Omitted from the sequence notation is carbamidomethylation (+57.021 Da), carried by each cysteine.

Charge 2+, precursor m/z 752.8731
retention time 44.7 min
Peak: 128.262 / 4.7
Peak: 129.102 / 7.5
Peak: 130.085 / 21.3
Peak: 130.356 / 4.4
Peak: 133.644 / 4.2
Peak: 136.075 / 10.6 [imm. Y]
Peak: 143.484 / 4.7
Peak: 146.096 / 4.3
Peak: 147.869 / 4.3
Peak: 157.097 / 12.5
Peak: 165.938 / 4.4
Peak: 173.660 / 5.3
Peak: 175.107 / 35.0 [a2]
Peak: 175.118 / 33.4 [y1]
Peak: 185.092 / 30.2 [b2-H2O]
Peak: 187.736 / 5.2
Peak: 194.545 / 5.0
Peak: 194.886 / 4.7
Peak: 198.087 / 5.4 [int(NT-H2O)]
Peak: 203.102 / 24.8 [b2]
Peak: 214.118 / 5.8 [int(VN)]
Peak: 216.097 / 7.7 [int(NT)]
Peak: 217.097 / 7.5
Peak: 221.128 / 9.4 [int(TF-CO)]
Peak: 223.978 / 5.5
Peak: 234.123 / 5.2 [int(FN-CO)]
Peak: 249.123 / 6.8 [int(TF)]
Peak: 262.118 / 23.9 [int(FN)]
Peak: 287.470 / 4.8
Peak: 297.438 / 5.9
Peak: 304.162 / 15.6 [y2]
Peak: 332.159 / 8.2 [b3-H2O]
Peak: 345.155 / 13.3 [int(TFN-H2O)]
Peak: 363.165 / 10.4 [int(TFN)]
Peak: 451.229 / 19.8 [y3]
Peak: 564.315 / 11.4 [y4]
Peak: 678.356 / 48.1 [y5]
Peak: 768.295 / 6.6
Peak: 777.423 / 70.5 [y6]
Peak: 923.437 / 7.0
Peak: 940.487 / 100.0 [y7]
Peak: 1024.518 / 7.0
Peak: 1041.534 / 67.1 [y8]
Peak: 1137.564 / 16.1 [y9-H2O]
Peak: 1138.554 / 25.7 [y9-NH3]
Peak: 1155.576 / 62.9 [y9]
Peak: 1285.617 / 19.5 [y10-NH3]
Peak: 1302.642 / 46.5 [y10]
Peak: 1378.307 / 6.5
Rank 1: TTFNTYVNIFER, probability 0.99
PTMs: none | Molecular formula: C69H101N17O21 | Calculated mass: 1503.7358 Da | Mass error: -2.8 ppm | Explained intensity: 84% | Bonds covered: 10 of 11 | Protein: DUF2723 domain-containing protein (Fjoh_1626, A5FJG8) | Residues: 1076-1087 | Taxon: Flavobacterium johnsoniae | Precursor neutral mass: 1503.732 Da

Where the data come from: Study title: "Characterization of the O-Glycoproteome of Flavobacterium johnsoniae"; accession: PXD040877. Species of origin: Flavobacterium johnsoniae UW101. Digested with trypsin. Measurements were performed with Orbitrap Fusion Lumos as the instrument.